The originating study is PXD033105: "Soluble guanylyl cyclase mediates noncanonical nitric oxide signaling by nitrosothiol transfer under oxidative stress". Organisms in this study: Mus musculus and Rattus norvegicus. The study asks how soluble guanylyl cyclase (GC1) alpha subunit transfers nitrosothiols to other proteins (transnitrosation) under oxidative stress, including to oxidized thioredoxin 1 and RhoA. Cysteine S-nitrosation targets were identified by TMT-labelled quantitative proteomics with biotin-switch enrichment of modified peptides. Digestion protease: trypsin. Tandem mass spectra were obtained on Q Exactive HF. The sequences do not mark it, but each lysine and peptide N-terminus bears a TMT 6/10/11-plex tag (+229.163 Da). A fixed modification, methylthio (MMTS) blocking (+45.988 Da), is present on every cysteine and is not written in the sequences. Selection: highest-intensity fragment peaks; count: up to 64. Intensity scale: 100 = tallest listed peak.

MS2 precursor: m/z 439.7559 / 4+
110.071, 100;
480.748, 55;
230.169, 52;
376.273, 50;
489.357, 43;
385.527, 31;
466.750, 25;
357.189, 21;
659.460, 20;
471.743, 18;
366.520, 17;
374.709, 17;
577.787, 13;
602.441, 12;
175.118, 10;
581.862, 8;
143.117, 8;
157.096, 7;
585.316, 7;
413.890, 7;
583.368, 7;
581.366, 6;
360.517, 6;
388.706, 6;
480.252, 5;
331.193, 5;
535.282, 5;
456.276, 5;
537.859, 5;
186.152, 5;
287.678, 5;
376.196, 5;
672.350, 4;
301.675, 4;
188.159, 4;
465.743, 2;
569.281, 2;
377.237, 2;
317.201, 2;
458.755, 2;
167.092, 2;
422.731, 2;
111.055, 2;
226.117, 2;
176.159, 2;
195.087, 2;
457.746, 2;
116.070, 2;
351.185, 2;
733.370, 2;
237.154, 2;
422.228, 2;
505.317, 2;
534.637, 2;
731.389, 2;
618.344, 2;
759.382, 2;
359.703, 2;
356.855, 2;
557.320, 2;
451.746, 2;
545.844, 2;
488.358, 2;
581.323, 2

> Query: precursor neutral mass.
The neutral mass is 1754.994 Da, from (m/z − 1.00728) × 4.

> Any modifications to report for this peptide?
No modification to report.

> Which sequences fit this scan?
SRESSPSHGLLK (confidence 99%)

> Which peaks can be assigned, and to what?
110.071 is immonium H, 167.092 is HG-CO internal, 195.087 is HG internal, 230.169 is tag ion, 237.154 is b2^2+, 301.675 is b3^2+, 317.201 is b1, 366.520 is b8^3+, 376.273 is y1, 385.527 is b9^3+, 388.706 is b5^2+, 456.276 is b2-NH3, 471.743 is b7-H2O^2+, 480.748 is b7^2+, 489.357 is y2, 577.787 is b9^2+, 585.316 is b3-NH3, 602.441 is y3, 659.460 is y4, 672.350 is b4-NH3, 759.382 is b5-NH3